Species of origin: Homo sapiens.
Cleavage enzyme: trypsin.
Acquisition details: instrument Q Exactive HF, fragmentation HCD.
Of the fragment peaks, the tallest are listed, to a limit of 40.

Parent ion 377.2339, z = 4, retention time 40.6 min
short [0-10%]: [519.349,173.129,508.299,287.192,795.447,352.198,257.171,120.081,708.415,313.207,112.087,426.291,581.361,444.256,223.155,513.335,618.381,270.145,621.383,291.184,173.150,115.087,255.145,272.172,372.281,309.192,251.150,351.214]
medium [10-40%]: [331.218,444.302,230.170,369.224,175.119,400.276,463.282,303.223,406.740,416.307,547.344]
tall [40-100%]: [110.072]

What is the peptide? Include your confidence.
- (tmt)-TIHLSSIRPPR [0.99]

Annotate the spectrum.
175.119 (y(1)), 272.172 (y(2)), 369.224 (y(3)), 406.740 (y(7)++), 463.282 (y(8)++), 309.192 (y(8)+++), 331.218 (b(1)), 444.302 (b(2)), 581.361 (b(3)), 291.184 (b(3)++), 255.145 (y(2)-NH3), 351.214 (y(3)-H2O), 352.198 (y(3)-NH3), 508.299 (y(4)-NH3), 621.383 (y(5)-NH3), 708.415 (y(6)-NH3), 795.447 (y(7)-NH3), 426.291 (b(2)-H2O), 303.223 (a(1)), 416.307 (a(2)), 223.155 (int IH-CO), 251.150 (int IH), 444.256 (int SSIR), 110.072 (Imm-H), 112.087 (Imm-R-NH3), 230.170 (cleaved tag)

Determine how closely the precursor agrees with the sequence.
Error +1.6 ppm vs. calculated m/z 377.2333.

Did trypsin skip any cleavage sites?
None were missed.

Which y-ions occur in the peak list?
y1, y2, y3, y7 and y8.